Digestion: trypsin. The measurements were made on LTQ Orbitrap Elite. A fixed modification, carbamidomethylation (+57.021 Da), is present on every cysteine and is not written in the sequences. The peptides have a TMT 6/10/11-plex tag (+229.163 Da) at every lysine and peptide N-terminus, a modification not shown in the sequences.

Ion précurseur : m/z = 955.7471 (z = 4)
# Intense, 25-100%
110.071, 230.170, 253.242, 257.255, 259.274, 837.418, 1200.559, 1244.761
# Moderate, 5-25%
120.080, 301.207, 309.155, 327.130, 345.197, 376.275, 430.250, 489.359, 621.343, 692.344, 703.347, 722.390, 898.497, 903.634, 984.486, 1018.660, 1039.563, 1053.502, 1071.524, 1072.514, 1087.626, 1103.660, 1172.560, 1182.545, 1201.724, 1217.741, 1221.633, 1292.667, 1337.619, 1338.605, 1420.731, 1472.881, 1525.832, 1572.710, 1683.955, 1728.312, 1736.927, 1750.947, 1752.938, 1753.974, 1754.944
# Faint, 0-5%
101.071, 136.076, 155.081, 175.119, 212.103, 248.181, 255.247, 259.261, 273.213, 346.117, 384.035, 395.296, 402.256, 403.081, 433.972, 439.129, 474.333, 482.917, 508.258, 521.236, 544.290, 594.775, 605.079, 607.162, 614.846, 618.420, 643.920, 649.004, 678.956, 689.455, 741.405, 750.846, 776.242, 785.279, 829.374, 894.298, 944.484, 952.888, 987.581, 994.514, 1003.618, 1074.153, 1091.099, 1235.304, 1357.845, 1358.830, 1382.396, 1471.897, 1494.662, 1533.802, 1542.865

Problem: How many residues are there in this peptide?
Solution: 28 residues.

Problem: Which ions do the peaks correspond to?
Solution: 376.275 is y1 | 489.359 is y2 | 903.634 is y4 | 1018.660 is y5 | 1244.761 is y7 | 1357.845 is y8 | 1471.897 is y9 | 1683.955 is y11 | 345.197 is b1 | 508.258 is b2 | 621.343 is b3 | 722.390 is b4 | 837.418 is b5 | 984.486 is b6 | 1071.524 is b7 | 1200.559 is b8 | 1337.619 is b9 | 750.846 is b10^2 | 1053.502 is b7-H2O | 1182.545 is b8-H2O | 1172.560 is a8 | 155.081 is internal GP | 212.103 is internal PN | 309.155 is internal PPN | 327.130 is internal NPD | 521.236 is internal PPNPD | 110.071 is imm. H | 120.080 is imm. F | 136.076 is imm. Y | 230.170 is whole tag

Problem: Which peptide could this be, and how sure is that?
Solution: DYLTDFSEHYASLGPPNPDNLPEDGKLK
Posterior probability: 0.99

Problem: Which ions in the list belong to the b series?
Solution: b1, b2, b3, b4, b5, b6, b7, b8, b9 and b10.

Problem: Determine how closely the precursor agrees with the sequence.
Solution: Compared with the calculated m/z (955.7476), the error amounts to -0.5 ppm.

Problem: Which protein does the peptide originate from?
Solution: Uncharacterized protein (MGAL_10B058180, A0A8B6GBU1), residues 172 to 199.

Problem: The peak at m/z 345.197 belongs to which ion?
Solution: m/z 345.197 represents b1, namely the first residue (D), charge 1+.